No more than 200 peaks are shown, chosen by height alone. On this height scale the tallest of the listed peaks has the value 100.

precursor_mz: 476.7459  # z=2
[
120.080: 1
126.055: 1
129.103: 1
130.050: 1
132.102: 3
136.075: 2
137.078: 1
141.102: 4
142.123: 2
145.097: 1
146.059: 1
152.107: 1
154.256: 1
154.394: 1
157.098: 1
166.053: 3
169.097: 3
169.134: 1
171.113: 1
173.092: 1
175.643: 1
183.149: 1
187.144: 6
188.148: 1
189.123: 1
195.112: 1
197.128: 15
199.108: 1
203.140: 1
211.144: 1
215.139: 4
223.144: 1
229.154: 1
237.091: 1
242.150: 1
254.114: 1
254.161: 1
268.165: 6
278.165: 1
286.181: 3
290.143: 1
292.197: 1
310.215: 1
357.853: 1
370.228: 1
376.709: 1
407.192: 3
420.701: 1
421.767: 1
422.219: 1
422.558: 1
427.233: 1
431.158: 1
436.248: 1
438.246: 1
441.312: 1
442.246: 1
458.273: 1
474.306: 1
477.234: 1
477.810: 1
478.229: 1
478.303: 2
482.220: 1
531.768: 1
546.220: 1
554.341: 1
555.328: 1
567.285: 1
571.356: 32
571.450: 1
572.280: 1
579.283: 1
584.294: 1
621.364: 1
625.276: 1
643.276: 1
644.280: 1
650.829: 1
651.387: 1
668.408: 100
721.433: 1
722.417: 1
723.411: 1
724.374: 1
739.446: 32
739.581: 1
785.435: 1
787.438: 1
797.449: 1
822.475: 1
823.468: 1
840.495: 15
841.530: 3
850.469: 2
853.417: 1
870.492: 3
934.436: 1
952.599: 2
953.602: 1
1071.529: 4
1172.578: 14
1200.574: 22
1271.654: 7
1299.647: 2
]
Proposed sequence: VPIPPPDAM(ox) - 90%
Share of listed intensity explained: 8%
Neutral mass: 951.477 Da
Order not fixed by the main ion series: P5-D7
Fragment ions: 166.05 -> y1, 169.13 -> a2, 173.09 -> y2-CH4SO, 197.13 -> b2, 237.09 -> y2, 292.20 -> b3-H2O, 310.22 -> b3, 431.16 -> y4-H2O, 546.22 -> y5, 625.28 -> y6-H2O, 643.28 -> y6, 644.28 -> y6 isotope, 787.44 -> b8, 853.42 -> y8

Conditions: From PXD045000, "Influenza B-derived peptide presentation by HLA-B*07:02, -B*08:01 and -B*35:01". Organism of origin: Homo sapiens. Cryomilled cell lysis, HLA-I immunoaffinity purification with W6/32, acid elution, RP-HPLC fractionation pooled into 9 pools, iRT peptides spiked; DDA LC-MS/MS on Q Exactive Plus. Recorded for this sample: strain: C1R.B*07:02; material: B-lymphoblastoid cells; genotype: transfected with HLA-B*07:02; treatment: uninfected; extract: HLA class I peptides immunopurified with W6/32 antibody; fraction: pool 4. Was there a digestion step? No, the peptides were measured without protease treatment.